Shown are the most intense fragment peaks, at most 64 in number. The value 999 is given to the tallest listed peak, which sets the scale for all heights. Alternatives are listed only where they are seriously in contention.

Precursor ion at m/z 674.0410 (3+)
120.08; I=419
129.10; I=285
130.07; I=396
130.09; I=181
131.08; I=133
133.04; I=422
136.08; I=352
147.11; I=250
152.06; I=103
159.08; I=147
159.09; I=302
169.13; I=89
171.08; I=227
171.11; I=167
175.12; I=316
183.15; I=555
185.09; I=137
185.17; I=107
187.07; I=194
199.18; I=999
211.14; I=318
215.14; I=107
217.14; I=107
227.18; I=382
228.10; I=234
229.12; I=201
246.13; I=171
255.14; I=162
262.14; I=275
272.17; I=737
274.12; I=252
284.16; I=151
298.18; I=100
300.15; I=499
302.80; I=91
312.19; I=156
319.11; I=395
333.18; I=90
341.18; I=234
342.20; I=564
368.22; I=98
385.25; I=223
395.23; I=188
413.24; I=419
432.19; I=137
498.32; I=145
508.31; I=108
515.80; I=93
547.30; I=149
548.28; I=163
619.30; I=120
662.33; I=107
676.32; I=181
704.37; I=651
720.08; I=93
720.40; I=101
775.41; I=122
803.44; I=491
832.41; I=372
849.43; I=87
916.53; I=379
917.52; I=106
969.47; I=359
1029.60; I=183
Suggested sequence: LLDAIPLTTLHGVGASQADK, probability 0.99
Mods: none; Molecular formula: C89H150N24O29; Theoretical neutral mass: 2019.1001 Da; Cleavages seen: 11 of 19; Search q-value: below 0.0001; From protein: ATP-dependent DNA helicase RecG (recG, B4EZA6); Protein positions: 5-24; Measured neutral mass: 2019.101 Da; Order taken from the database: I5-L10, A15-Q17
Ion assignments:
m/z 129.10: y1-H2O
m/z 130.09: y1-NH3
m/z 147.11: y1
m/z 199.18: a2
m/z 227.18: b2
m/z 262.14: y2
m/z 300.15: int LDA
m/z 312.19: int PLT
m/z 333.18: y3
m/z 342.20: b3
m/z 385.25: a4
m/z 395.23: b4-H2O
m/z 413.24: b4
m/z 508.31: b5-H2O
m/z 619.30: y6
m/z 676.32: y7
m/z 775.41: y8
m/z 832.41: y9
m/z 969.47: y10
Likely interfering peptide: SAC[Carbamidomethyl]IIVGVFEPR [z=2] - b2 159.08, y1 175.12, y2 272.17, b3 319.11, b4 432.19, y4 548.28, y6 704.37, y7 803.44

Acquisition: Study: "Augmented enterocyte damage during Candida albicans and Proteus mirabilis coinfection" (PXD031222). Organisms in this study: Candida albicans and Proteus mirabilis HI4320. Recorded for this sample: strain: HI4320; medium: KBM cell culture medium; treatment: none (unconditioned medium); time: 5 h. Enzyme: trypsin. Data acquired on Q Exactive HF.